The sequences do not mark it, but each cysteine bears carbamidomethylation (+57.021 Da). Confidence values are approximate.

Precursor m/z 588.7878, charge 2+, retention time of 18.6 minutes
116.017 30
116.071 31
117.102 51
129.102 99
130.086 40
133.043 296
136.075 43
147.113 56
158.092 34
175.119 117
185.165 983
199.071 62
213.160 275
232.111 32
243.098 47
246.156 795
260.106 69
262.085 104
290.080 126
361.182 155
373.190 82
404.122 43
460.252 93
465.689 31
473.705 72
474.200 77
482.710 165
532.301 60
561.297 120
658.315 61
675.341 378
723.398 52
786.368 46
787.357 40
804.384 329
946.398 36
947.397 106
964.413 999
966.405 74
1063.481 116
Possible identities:
1. IVCENTVDAR	0.99
PTMs: only the fixed ones
Formula: C47H81N15O18S
Theoretical neutral mass: 1175.5605 Da
Explained intensity: 88%
Bonds covered: 9 of 9
Protein match: V-type proton ATPase subunit E-like (LOC104228646, A0A1U7WHK4)
Identified fragments: 964.413 [y8]; 185.165 [a2]; 246.156 [y2]; 675.341 [y6]; 804.384 [y7]; 133.043 [imm. C(cam)]; 213.160 [b2]; 482.710 [y8(2+)]; 361.182 [y3]; 290.080 [CE internal]; 561.297 [y5]; 175.119 [y1]; 1063.481 [y9]; 262.085 [CE-CO internal]; 460.252 [y4]; 373.190 [b3]; 474.200 [y8-NH3(2+)]; 473.705 [y8-H2O(2+)]; 260.106 [VC internal]; 658.315 [y6-NH3]; 786.368 [y7-H2O]; 404.122 [CEN internal]; 787.357 [y7-NH3]; 946.398 [y8-H2O]; 158.092 [y1-NH3]; 232.111 [VC-CO internal]

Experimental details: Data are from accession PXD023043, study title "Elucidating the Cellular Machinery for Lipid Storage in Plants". The sample was taken from Nicotiana benthamiana. Conditions of this sample: material: leaf GFP affinity capture eluate; extract: GFP-Trap pull-down, in-gel trypsin digest. enzyme=trypsin. Note that the instrument was Q Exactive.